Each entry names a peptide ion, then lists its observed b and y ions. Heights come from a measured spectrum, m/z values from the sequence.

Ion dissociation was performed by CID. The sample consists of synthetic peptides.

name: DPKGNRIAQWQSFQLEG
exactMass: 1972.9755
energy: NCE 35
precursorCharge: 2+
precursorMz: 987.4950
mzs: [318.166, 341.182, 398.203, 446.225, 490.767, 512.246, 593.293, 647.836, 668.347, 680.325, 691.352, 764.886, 781.432, 808.384, 817.408, 828.916, 852.469, 881.455, 885.458, 929.982, 949.979, 980.527, 994.463, 1122.521, 1166.607, 1193.559, 1294.665, 1306.643, 1381.697, 1462.744, 1528.766, 1576.787, 1633.808]
intensities: [1, 1, 1, 1, 1, 1, 1, 1, 1, 1, 1, 1, 1, 1, 1, 3, 1, 5, 4, 100, 6, 1, 1, 1, 1, 1, 1, 1, 1, 1, 1, 1, 1]
annotation: ["y3", "b3", "b4", "y4", "b9^2", "b5", "y5", "b11^2", "b6", "y6", "b12^2", "b13^2", "b7", "y7", "y14^2", "b14^2", "b8", "y15^2", "b15^2", "y16^2", "b16^2", "b9", "y8", "y9", "b10", "y10", "b11", "y11", "b12", "y12", "b13", "y13", "y14"]

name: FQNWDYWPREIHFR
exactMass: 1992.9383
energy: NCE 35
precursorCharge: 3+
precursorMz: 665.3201
mzs: [230.127, 276.134, 322.187, 351.190, 390.177, 429.241, 459.246, 477.767, 570.807, 572.330, 576.257, 647.294, 652.338, 691.283, 701.373, 709.852, 711.815, 768.357, 802.891, 854.347, 857.474, 859.913, 910.421, 923.942, 954.527, 1040.426, 1137.479, 1140.606, 1422.623, 1604.776]
intensities: [1, 9, 1, 1, 2, 1, 1, 9, 8, 2, 3, 8, 16, 2, 1, 12, 1, 1, 19, 1, 1, 100, 1, 3, 1, 1, 1, 1, 1, 1]
annotation: ["y3^2", "b2", "y2", "y5^2", "b3", "y6^2", "y3", "y7^2", "y8^2", "y4", "b4", "b9^2", "y9^2", "b5", "y5", "y10^2", "b10^2", "b11^2", "y11^2", "b6", "y6", "y12^2", "b13^2", "y13^2", "y7", "b7", "b8", "y8", "b10", "y11"]

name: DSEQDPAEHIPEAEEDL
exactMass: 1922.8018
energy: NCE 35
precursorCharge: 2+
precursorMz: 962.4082
mzs: [332.109, 376.171, 460.167, 505.197, 505.214, 575.194, 576.251, 591.270, 610.265, 672.247, 675.315, 705.294, 710.305, 743.284, 774.826, 796.857, 802.346, 839.347, 861.379, 872.327, 896.861, 904.895, 915.431, 1009.386, 1052.490, 1122.470, 1181.532, 1219.523, 1252.569, 1348.565, 1349.622, 1419.602, 1464.649, 1548.645, 1592.708, 1677.688, 1721.750, 1792.714]
intensities: [2, 7, 6, 9, 9, 25, 12, 1, 1, 5, 2, 4, 16, 8, 41, 11, 81, 95, 10, 11, 72, 23, 5, 6, 12, 100, 6, 12, 3, 46, 67, 58, 15, 34, 1, 1, 1, 1]
annotation: ["b3", "y3", "b4", "b9^2", "y4", "b5", "y5", "y10^2", "b11^2", "b6", "y12^2", "y6", "b13^2", "b7", "b14^2", "y14^2", "y7", "b15^2", "y15^2", "b8", "b16^2", "y16^2", "y8", "b9", "y9", "b10", "y10", "b11", "y11", "b12", "y12", "b13", "y13", "b14", "y14", "b15", "y15", "b16"]

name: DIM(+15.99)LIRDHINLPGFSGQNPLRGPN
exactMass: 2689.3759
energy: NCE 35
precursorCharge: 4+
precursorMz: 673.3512
mzs: [222.122, 229.118, 230.114, 278.664, 287.135, 327.190, 337.508, 375.202, 376.154, 379.715, 384.212, 413.217, 437.229, 443.236, 448.241, 450.911, 476.752, 483.262, 489.238, 502.270, 505.758, 520.268, 551.292, 556.320, 562.300, 580.303, 593.802, 599.310, 602.322, 619.322, 622.313, 641.996, 644.994, 653.373, 675.864, 680.011, 697.028, 712.362, 724.390, 727.381, 734.722, 750.056, 752.901, 758.423, 767.416, 772.417, 784.402, 821.429, 826.435, 840.944, 853.448, 869.951, 873.450, 895.474, 898.462, 909.474, 952.496, 962.491, 966.987, 1010.509, 1019.512, 1039.528, 1101.580, 1123.593, 1124.581, 1186.596, 1231.640, 1237.636, 1243.618, 1288.182, 1340.671, 1350.720, 1447.773]
intensities: [1, 1, 2, 1, 13, 23, 1, 1, 4, 1, 10, 1, 1, 11, 4, 1, 3, 1, 1, 1, 3, 3, 7, 9, 6, 6, 18, 19, 2, 18, 2, 10, 6, 100, 2, 16, 1, 5, 5, 2, 1, 7, 15, 2, 29, 2, 2, 37, 61, 1, 3, 48, 5, 4, 22, 1, 2, 78, 1, 9, 38, 1, 1, 1, 1, 1, 1, 1, 1, 1, 1, 1, 1]
annotation: ["y4^2", "b2", "y2", "y5^2", "y3", "y6^2", "b8^3", "b9^3", "b3", "b6^2", "y7^2", "b10^3", "b7^2", "y4", "y8^2", "b11^3", "y9^2", "b12^3", "b4", "b13^3", "b8^2", "y10^2", "b14^3", "y5", "b9^2", "b15^3", "y11^2", "b16^3", "b5", "b10^2", "y12^2", "b17^3", "y18^3", "y6", "b11^2", "b18^3", "y19^3", "b19^3", "b12^2", "y14^2", "y20^3", "b20^3", "b13^2", "b6", "y7", "y21^3", "y15^2", "y22^3", "b14^2", "y16^2", "b23^3", "b15^2", "b7", "y8", "b16^2", "y17^2", "y9", "b17^2", "y18^2", "b8", "b18^2", "y10", "y20^2", "b9", "b20^2", "y11", "y22^2", "b10", "y12", "y23^2", "y13", "b11", "b12"]

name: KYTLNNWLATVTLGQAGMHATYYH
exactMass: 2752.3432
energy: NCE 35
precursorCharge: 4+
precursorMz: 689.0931
mzs: [197.110, 264.454, 292.129, 292.166, 308.134, 319.140, 327.141, 350.820, 393.213, 393.506, 396.177, 460.735, 461.697, 482.203, 490.208, 506.297, 517.277, 525.727, 550.596, 574.275, 583.251, 603.319, 611.970, 618.267, 620.340, 652.854, 654.288, 674.809, 700.695, 703.377, 724.374, 725.333, 734.383, 750.025, 758.056, 759.919, 774.867, 787.720, 788.430, 791.347, 812.411, 821.402, 825.391, 860.909, 866.765, 887.978, 916.489, 917.451, 920.462, 922.388, 979.409, 1010.491, 1033.547, 1050.446, 1050.538, 1067.512, 1104.584, 1124.534, 1136.581, 1178.505, 1205.631, 1231.600, 1299.644, 1304.700, 1449.658, 1548.726, 1649.774]
intensities: [1, 1, 1, 1, 1, 1, 1, 1, 2, 2, 2, 6, 6, 3, 6, 3, 7, 6, 6, 5, 6, 9, 6, 100, 11, 8, 13, 26, 1, 9, 4, 82, 7, 2, 7, 18, 19, 3, 4, 4, 3, 5, 20, 29, 4, 7, 4, 9, 14, 3, 2, 1, 5, 2, 2, 2, 3, 1, 1, 2, 1, 1, 1, 1, 1, 1, 1]
annotation: ["b3^2", "y6^3", "y4^2", "b2", "y7^3", "y2", "y8^3", "y9^3", "b3", "y10^3", "y6^2", "b7^2", "y7^2", "y3", "y8^2", "b4", "b8^2", "y9^2", "y15^3", "y16^3", "y4", "b10^2", "y17^3", "y11^2", "b5", "b11^2", "y5", "y12^2", "b19^3", "b12^2", "b20^3", "y13^2", "b6", "y20^3", "b21^3", "b13^2", "y14^2", "y21^3", "b14^2", "y6", "b22^3", "y22^3", "y15^2", "y16^2", "b23^3", "b16^2", "b17^2", "y17^2", "b7", "y7", "y8", "y18^2", "b8", "y9", "b19^2", "y19^2", "b9", "y20^2", "b21^2", "y10", "b10", "y22^2", "b23^2", "b11", "y13", "y14", "y15"]

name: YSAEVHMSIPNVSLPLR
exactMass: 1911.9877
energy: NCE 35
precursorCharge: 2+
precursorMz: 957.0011
mzs: [288.203, 322.140, 385.256, 448.272, 451.182, 453.195, 498.340, 548.330, 550.251, 558.263, 585.372, 615.285, 664.819, 682.379, 684.440, 687.310, 708.335, 731.914, 764.877, 796.435, 798.483, 813.403, 818.350, 831.953, 895.536, 905.382, 1008.620, 1018.466, 1095.652, 1115.519, 1226.693, 1229.562, 1328.630, 1363.751, 1415.662, 1462.820, 1528.746, 1591.862, 1625.799, 1662.900, 1738.883]
intensities: [1, 1, 5, 1, 2, 1, 2, 1, 3, 1, 9, 1, 1, 17, 2, 12, 1, 7, 1, 3, 2, 1, 23, 5, 100, 10, 15, 32, 46, 1, 32, 2, 6, 27, 1, 3, 5, 1, 1, 1, 1]
annotation: ["y2", "b3", "y3", "y8^2", "b4", "b8^2", "y4", "y10^2", "b5", "b10^2", "y5", "b11^2", "b12^2", "y12^2", "y6", "b6", "b13^2", "y13^2", "b14^2", "y14^2", "y7", "b15^2", "b7", "y15^2", "y8", "b8", "y9", "b9", "y10", "b10", "y11", "b11", "b12", "y12", "b13", "y13", "b14", "y14", "b15", "y15", "b16"]